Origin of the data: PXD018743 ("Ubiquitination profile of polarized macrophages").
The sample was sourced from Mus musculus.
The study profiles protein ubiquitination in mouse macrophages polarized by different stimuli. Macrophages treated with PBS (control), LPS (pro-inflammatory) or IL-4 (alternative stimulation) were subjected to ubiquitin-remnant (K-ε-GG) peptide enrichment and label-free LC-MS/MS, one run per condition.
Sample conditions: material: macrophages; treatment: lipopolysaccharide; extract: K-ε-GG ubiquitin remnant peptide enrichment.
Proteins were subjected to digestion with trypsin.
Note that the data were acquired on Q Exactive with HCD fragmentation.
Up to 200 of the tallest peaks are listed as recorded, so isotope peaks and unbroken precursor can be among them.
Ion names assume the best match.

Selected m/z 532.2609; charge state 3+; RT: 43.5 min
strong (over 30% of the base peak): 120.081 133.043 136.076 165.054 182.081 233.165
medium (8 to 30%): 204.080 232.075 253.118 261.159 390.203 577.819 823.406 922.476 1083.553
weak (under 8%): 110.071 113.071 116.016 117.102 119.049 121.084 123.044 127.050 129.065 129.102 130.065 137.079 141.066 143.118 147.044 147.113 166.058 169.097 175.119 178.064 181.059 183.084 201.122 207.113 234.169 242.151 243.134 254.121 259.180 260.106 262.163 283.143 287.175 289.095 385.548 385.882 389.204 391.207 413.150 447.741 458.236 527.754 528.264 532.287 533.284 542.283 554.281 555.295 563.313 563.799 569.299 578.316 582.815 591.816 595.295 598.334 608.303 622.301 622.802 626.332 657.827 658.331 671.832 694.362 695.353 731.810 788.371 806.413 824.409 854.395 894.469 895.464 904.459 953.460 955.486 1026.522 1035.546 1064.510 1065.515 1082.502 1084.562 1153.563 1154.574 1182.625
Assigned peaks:
  182.08 y1
  253.12 y2
  413.15 y3
  261.16 b2
  390.20 b3
  626.33 b5
  1083.55 b9
  542.28 b9++
  1182.63 b10
  591.82 b10++
  671.83 b11++
  582.82 b10-H2O++
  233.17 a2
  598.33 a5
  129.07 internal-GA
  204.08 internal-C[Carbamidomethyl]A-CO
  232.08 internal-C[Carbamidomethyl]A
  243.13 internal-IE
  260.11 internal-VC[Carbamidomethyl]
  458.24 internal-K[GG]SGA
  110.07 imm H
  120.08 imm F
  133.04 imm C(cam)
  136.08 imm Y
  121.08 imm F iso1
  137.08 imm Y iso1
  183.08 y1 iso1
  234.17 a2 iso1
  254.12 y2 iso1
  262.16 b2 iso1
  391.21 b3 iso1
  1084.56 b9 iso1
Candidates:
* FIEVHK[GG]SGAVC[Carbamidomethyl]AY: near certain
Chemical formula: C71H107N19O21S
Theoretical neutral mass: 1593.7610 Da
Backbone bonds with an ion: 7 of 12
Cleavage: one end was not made by the enzyme